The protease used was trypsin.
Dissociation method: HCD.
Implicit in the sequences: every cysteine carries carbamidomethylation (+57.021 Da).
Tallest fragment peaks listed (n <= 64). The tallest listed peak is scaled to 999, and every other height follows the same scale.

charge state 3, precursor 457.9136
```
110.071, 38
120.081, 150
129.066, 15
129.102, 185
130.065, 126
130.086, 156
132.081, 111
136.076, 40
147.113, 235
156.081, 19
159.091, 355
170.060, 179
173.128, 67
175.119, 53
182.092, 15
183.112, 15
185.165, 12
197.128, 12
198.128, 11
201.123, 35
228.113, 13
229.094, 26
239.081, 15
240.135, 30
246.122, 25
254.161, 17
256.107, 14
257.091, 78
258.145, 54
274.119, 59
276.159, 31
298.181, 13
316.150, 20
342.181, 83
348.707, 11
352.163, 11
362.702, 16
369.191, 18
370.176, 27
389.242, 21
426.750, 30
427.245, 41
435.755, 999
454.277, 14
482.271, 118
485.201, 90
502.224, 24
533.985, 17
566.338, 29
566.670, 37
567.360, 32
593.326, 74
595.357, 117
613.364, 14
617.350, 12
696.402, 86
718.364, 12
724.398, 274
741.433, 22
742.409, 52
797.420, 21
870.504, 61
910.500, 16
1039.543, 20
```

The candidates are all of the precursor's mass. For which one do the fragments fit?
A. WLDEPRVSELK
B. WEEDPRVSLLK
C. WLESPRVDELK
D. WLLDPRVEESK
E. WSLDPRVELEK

E = WSLDPRVELEK.

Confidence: 0.99
Peak assignments: 147.113 (y1) | 389.242 (y3) | 617.350 (y5) | 870.504 (y7) | 435.755 (y7++) | 593.326 (y10++) | 274.119 (b2) | 129.102 (y1-H2O) | 130.086 (y1-NH3) | 258.145 (y2-H2O) | 426.750 (y7-H2O++) | 427.245 (y7-NH3++) | 256.107 (b2-H2O) | 369.191 (b3-H2O) | 246.122 (a2) | 173.128 (internal SL-CO) | 183.112 (internal SL-H2O) | 201.123 (internal SL) | 254.161 (internal PR) | 316.150 (internal SLD) | 482.271 (internal LDPR) | 595.357 (internal PRVEL) | 724.398 (internal PRVELE) | 159.091 (immonium W)